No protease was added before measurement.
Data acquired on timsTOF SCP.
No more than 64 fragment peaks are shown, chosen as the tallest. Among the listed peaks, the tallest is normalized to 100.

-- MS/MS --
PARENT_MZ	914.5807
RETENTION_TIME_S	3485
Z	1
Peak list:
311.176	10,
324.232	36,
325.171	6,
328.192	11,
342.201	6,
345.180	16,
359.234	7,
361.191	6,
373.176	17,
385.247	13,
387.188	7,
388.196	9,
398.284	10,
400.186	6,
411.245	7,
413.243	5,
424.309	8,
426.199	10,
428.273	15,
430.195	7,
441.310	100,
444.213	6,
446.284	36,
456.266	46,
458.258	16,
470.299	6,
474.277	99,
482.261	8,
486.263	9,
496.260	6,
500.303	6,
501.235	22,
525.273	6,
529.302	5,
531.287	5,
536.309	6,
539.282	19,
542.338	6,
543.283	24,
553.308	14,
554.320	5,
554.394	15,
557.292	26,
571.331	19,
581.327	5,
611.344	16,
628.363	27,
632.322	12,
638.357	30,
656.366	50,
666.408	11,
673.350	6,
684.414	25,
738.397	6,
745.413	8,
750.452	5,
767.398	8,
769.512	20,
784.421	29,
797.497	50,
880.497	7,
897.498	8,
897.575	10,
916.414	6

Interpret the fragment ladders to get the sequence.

Precursor m/z 914.5807 at 1+ works out to 913.573 Da neutral mass.

For the b series, read from the N-terminus and start from a proton (1.007):
b? 361.191: +360.184 = a stretch that the mass alone does not identify
b? 474.277: +113.086 = L/I
b? 571.331: +97.054 = P
b? 684.414: +113.083 = L/I
b? 797.497: +113.083 = L/I
Subtract the last b ion from the whole peptide (MH+, less water): 99.07 = V

These steps get as far as <gap 360.184>LPLLV, leaving the gaps open. Read L as L or I.

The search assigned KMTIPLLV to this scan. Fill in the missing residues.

360.184 Da is KMT, whose residues add up to 360.183.
The whole peptide comes to 913.567 Da, against 913.573 measured.

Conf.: 0.99
Ions assigned: y4 441.310, b4 474.277, b7 797.497, b4-H2O 456.266, a4 446.284, internal IPL 324.232, b6 684.414, a7 769.512, b5 571.331, y5 554.394, b6-H2O 666.408, b3 361.191